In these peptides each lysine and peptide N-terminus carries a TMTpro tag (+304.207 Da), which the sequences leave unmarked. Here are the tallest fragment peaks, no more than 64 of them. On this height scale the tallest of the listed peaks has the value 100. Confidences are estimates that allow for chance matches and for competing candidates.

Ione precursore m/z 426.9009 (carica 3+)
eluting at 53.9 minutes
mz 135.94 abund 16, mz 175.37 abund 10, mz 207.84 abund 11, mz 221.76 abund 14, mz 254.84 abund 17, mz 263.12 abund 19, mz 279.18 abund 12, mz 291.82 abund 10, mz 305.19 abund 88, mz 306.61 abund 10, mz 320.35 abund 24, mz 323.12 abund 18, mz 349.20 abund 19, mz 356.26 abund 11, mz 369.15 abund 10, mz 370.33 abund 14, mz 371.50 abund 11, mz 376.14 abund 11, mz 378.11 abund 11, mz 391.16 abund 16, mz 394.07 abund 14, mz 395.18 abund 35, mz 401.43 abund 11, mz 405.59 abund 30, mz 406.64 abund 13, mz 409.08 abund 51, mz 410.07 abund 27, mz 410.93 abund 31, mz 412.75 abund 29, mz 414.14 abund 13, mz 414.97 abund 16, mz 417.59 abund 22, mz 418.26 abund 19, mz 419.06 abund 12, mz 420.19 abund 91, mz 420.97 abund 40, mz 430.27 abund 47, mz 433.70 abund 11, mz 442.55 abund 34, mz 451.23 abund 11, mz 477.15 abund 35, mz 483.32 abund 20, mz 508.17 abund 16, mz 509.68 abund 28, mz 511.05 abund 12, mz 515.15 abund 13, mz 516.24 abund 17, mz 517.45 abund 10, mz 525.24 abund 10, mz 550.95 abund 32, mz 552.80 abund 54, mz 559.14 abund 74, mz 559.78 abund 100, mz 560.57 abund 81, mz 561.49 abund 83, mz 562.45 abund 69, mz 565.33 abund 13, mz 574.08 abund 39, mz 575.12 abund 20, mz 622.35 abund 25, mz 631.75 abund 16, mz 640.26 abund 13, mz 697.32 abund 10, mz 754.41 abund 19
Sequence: DGYGGPPRR (99%)
Formula: C49[13C]7H88N16[15N]2O16; Error: +0.6 ppm; Share of listed intensity explained: 23%; Bond coverage: 6 of 8; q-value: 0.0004; Protein: RNA-binding motif protein, X chromosome (Rbmx, Q9WV02); Protein positions: 188-196
Ion assignments: 525.24 is y4, 263.12 is y4++, 291.82 is y5++, 320.35 is y6++, 430.27 is y8++, 420.19 is b1, 477.15 is b2, 640.26 is b3, 697.32 is b4, 349.20 is b4++, 754.41 is b5, 552.80 is b8++, 622.35 is b3-H2O or y6-NH3, 135.94 is imm Y

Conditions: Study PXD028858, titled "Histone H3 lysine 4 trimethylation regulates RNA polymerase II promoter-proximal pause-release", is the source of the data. The sample analysed here came from Mus musculus. Sample details: strain: E14 embryonic stem cells, DPY30-mAID; material: cells; extract: immunoprecipitate; mixed conditions: vehicle (DMSO) 0 h and auxin 8 h; anti-RNA polymerase II and IgG control pull-downs. The peptides result from digestion with trypsin. The mass spectrometer used was Orbitrap Fusion Lumos, with CID as the fragmentation method. Fragment masses are of low resolution, good to about 0.5 m/z.